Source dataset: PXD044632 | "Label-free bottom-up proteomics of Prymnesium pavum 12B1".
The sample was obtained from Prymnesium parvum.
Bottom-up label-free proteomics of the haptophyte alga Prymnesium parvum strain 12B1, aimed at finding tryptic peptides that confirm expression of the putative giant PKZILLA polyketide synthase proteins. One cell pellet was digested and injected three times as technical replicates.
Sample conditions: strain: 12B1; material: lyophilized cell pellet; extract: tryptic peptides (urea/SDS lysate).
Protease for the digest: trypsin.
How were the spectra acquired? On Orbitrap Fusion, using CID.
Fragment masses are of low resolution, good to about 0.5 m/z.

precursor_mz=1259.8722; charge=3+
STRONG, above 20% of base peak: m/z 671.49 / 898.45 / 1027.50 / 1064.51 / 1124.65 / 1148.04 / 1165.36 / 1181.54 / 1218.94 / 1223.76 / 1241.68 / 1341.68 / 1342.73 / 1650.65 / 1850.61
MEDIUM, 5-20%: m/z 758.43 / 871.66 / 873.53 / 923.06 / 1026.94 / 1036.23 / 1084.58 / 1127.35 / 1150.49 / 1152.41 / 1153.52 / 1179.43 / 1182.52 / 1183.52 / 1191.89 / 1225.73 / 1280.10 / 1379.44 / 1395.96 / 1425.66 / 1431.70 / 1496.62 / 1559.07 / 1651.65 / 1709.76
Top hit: EFYTSASC(cam)C(cam)DASGDVSITDLSGIC(cam)PSVSESTTFAR
Probability correct: 0.60
Competing matches: none of these 0.40
Assigned peaks: 1341.68 y12; 1181.54 y11; 1342.73 y12 isotope; 1218.94 b23++; 898.45 y8; 1850.61 b17; 671.49 y12++; 1064.51 y20++; 1650.65 b15; 1496.62 y28++; 1709.76 a16; 1651.65 b15 isotope; 1379.44 b12; 1431.70 b27-H2O++; 1182.52 y11 isotope; 1084.58 y10; 758.43 a7